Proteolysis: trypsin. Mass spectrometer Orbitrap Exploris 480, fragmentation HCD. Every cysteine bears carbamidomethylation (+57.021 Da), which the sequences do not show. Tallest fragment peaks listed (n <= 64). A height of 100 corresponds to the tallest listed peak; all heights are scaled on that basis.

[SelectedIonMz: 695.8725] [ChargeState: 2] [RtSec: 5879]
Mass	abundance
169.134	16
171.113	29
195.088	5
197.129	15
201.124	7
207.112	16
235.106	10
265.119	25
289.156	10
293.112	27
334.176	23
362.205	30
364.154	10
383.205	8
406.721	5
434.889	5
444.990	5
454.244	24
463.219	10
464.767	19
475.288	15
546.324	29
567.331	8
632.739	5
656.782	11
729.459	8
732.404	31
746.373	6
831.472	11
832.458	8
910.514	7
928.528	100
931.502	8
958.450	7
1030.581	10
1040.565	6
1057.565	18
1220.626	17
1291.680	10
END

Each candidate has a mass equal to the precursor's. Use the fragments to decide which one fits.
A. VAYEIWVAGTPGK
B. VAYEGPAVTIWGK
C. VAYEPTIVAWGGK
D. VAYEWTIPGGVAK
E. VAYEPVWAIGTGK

Best fit: E
Matched fragment ions of the b and y series: 8 for A, 8 for B, 9 for C, 8 for D and 13 for E.

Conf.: almost certain
Explained peaks: int(PV-CO) = 169.134, b2 = 171.113, int(PV) = 197.129, int(AY-CO) = 207.112, int(AY) = 235.106, int(YE-CO) = 265.119, int(YE) = 293.112, b3 = 334.176, y4 = 362.205, int(AYE) = 364.154, int(PVW) = 383.205, int(PVWA) = 454.244, b4 = 463.219, y9^2+ = 464.767, y5 = 475.288, y6 = 546.324, int(PVWAI) = 567.331, y7 = 732.404, y8 = 831.472, y9-H2O = 910.514, y9 = 928.528, y10 = 1057.565, y11 = 1220.626, y12 = 1291.680